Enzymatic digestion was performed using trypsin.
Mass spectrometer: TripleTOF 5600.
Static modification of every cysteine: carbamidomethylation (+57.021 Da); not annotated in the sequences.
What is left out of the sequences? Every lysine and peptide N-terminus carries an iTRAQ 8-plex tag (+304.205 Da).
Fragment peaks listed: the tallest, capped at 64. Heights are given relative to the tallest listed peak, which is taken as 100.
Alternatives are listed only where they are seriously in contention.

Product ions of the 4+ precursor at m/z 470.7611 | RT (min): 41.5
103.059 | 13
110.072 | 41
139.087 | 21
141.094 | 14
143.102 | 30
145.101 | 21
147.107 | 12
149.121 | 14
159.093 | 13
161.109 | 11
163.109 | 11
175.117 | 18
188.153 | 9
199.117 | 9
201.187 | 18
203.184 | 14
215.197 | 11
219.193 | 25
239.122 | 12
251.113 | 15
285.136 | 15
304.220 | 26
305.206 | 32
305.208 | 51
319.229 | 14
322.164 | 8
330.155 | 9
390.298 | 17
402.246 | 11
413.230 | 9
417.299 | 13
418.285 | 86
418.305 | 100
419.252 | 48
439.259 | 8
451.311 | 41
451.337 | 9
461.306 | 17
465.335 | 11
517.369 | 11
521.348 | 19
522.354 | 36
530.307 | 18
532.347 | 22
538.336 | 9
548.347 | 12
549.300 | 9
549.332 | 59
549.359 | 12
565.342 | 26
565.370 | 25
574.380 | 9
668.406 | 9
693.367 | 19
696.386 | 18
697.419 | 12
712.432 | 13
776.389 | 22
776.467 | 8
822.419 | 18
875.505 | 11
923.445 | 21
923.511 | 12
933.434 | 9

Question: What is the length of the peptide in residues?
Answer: Its length is 14 residues.

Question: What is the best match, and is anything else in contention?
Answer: LVGVFHTEYGALNR
Chance of being right: 99%

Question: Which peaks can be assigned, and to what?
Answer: 110.072: Imm-H, 175.117: y1+, 390.298: a1+, 402.246: y3+, 418.305: b1+, 517.369: b2+, 530.307: y5+, 574.380: b3+, 693.367: y6+, 822.419: y7+, 923.445: y8+

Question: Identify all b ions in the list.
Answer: b1, b2 and b3.

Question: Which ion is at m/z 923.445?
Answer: At m/z 923.445 the ion is y8+, which denotes the last 8 residues (TEYGALNR), charge 1+.

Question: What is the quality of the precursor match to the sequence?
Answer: The computed m/z is 470.7637; the error is therefore -5.6 ppm.